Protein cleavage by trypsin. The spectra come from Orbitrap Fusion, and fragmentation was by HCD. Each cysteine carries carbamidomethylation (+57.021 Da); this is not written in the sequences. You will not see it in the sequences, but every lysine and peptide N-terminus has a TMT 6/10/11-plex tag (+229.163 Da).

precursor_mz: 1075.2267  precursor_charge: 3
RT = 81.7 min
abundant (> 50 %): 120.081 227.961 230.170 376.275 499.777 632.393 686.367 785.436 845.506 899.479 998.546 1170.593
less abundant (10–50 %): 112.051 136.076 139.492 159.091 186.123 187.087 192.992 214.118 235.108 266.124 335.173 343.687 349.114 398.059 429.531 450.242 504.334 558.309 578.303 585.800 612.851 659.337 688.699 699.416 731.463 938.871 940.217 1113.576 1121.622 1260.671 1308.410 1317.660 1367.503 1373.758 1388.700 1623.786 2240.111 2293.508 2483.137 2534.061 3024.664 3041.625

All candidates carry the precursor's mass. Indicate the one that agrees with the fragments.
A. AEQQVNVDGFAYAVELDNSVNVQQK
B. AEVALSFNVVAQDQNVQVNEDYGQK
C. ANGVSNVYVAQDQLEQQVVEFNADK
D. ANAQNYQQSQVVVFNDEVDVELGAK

AEQQVNVDGFAYAVELDNSVNVQQK, choice A. In terms of matched b and y ions, the counts are 16 for A, 2 for B, 1 for C and 2 for D.

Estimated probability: 99%
What each peak is:
- 120.08: Imm-F
- 136.08: Imm-Y
- 186.12: int. VN-CO
- 214.12: int. VN
- 230.17: cleaved tag
- 235.11: int. AY
- 376.28: y1
- 504.33: y2
- 558.31: b3
- 632.39: y3
- 686.37: b4
- 731.46: y4
- 785.44: b5
- 845.51: y5
- 899.48: b6
- 998.55: b7
- 1113.58: b8
- 1170.59: b9
- 1260.67: y9
- 1317.66: b10
- 1373.76: y10
- 1388.70: b11